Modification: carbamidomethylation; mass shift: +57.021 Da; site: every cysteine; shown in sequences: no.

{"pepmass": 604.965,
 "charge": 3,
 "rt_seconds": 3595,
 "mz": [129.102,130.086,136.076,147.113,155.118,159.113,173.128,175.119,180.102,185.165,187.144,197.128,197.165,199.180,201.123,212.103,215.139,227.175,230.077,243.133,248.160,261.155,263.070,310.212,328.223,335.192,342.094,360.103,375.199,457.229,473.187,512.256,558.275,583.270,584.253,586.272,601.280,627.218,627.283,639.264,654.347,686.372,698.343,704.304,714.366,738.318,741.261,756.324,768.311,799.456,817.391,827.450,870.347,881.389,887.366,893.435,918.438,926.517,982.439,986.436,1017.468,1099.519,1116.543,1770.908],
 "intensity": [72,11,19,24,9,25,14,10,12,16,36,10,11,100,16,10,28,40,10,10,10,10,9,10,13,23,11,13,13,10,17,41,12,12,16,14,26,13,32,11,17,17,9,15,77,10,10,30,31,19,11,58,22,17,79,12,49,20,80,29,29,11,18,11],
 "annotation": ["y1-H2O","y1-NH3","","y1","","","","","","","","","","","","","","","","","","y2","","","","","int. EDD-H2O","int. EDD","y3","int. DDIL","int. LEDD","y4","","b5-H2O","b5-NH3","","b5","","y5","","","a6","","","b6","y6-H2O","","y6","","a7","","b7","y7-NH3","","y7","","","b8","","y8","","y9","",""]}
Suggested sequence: KLEDDILVMEDHNNK
ID confidence: 99%
Close rivals: n/a
Modifications: none
Elemental formula: C76H125N21O28S
Intensity explained: 46%
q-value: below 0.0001
Taxon: Dicentrarchus labrax
Residues the ladder does not order: K1-D5

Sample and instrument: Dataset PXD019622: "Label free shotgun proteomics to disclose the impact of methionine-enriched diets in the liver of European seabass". Taxon: Dicentrarchus labrax. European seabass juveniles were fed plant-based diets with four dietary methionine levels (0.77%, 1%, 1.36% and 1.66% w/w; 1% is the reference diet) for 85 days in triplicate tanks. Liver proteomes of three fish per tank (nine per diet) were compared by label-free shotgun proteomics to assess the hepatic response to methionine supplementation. The sample: material: liver; time: 85 days of feeding. Digestion was done with trypsin. The instrument in this experiment was Q Exactive.